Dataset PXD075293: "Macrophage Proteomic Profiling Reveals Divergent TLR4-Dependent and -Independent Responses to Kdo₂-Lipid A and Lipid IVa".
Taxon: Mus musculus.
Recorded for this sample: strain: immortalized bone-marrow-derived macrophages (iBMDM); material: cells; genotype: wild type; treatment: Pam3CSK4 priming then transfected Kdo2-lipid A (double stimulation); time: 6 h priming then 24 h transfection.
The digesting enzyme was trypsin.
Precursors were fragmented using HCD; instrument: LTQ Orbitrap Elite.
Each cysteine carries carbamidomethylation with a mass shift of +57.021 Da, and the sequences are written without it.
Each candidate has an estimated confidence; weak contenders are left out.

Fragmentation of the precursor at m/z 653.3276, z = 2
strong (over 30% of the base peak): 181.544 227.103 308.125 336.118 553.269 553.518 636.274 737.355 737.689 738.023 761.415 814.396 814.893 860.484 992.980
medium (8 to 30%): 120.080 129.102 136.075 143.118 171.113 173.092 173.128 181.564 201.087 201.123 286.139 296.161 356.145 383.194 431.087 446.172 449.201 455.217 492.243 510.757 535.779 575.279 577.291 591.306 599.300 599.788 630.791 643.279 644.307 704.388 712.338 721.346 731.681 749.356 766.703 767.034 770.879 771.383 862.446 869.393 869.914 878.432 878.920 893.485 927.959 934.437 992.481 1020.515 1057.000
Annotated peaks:
| m/z | ion |
|---|---|
| 492.243 | y4 |
| 591.306 | y5 |
| 704.388 | y6 |
| 761.415 | y7 |
| 860.484 | y8 |
| 1020.515 | y9 |
| 510.757 | y9 2+ |
| 286.139 | b3 |
| 446.172 | b4 |
What it could be:
1) DGLCVGIVTSER	99%
Precursor error: +0.9 ppm | Backbone bonds with an ion: 6 of 11 | Source protein: E3 ubiquitin-protein ligase RNF213 (Rnf213, E9Q555) | Precursor neutral mass: 1304.641 Da | Order not fixed by the main ion series: D1-L3, T9-R12